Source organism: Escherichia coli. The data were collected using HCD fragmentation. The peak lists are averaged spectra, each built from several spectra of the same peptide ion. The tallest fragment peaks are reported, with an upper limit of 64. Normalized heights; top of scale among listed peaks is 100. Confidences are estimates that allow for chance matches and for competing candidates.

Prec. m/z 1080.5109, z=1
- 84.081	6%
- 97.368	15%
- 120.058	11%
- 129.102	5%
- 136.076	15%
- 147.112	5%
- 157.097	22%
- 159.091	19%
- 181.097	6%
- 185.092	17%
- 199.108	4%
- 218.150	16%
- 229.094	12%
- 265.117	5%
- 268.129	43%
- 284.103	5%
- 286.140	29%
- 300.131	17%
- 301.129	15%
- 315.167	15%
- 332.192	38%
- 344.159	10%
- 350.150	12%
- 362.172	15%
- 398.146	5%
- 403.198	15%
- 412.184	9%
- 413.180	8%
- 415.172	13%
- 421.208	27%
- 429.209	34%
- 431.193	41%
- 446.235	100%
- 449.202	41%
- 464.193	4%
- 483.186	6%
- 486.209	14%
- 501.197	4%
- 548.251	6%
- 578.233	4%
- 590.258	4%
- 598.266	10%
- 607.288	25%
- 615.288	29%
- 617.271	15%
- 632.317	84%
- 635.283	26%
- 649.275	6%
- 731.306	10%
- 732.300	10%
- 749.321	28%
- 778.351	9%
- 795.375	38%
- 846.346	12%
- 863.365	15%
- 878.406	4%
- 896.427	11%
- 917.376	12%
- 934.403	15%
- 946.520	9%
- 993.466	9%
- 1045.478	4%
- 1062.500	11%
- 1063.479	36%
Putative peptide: SPTYWNNAK
Chance of being right: 99%
Not ruled out: none in contention
PTMs: none | Calculated mass: 1079.5036 Da | Backbone bonds with an ion: 8 of 8 | From protein: Periplasmic oligopeptide-binding protein OppA (oppA, P23843) | Position in protein: 233-241 | Species: Escherichia coli | Order not shown by the fragments: none
Annotation:
147.112,y1 +K
218.150,y2 +A
332.192,y3 +N
446.235,y4 +N
632.317,y5 +W
795.375,y6 +Y
896.427,y7 +T
993.466,y8 +P
185.092,b2 +SP
286.140,b3 +T
449.202,b4 +Y
635.283,b5 +W
749.321,b6 +N
863.365,b7 +N
934.403,b8 +A
129.102,y1-18
429.209,y4-17
615.288,y5-17
778.351,y6-17
878.406,y7-18
431.193,b4-18
617.271,b5-18
731.306,b6-18
732.300,b6-17
846.346,b7-17
917.376,b8-17
157.097,a2
421.208,a4
607.288,a5
1062.500,p-18
1063.479,p-17
181.097,int(PT-18)
199.108,int(PT)
229.094,int(NN)
265.117,int(TY)
300.131,int(NNA)
301.129,int(WN)
344.159,int(PTY-18)
350.150,int(YW)
362.172,int(PTY)
415.172,int(WNN)
464.193,int(YWN)
486.209,int(WNNA)
548.251,int(PTYW)
578.233,int(YWNN)
84.081,Imm-K-17
136.076,Imm-Y
159.091,Imm-W